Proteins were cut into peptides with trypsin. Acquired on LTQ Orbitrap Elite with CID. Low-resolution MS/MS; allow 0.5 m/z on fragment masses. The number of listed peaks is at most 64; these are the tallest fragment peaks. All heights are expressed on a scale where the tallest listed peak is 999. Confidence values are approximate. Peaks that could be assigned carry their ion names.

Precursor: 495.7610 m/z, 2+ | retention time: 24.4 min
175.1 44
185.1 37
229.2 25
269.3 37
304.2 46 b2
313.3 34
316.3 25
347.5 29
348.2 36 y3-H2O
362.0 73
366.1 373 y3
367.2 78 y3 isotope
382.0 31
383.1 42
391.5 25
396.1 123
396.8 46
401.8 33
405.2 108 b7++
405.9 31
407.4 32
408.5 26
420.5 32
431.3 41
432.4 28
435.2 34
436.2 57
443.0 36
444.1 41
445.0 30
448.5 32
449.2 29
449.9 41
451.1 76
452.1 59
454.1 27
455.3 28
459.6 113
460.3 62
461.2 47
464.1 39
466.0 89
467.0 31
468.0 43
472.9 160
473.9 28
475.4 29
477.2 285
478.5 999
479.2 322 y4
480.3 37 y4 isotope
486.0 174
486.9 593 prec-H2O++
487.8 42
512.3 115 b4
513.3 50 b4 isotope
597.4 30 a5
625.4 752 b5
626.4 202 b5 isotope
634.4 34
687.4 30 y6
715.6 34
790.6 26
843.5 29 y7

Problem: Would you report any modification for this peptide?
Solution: The answer is no.

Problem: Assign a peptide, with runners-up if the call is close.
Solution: FRAHLPSY, probability 99%

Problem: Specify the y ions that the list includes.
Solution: y3, y4, y6 and y7.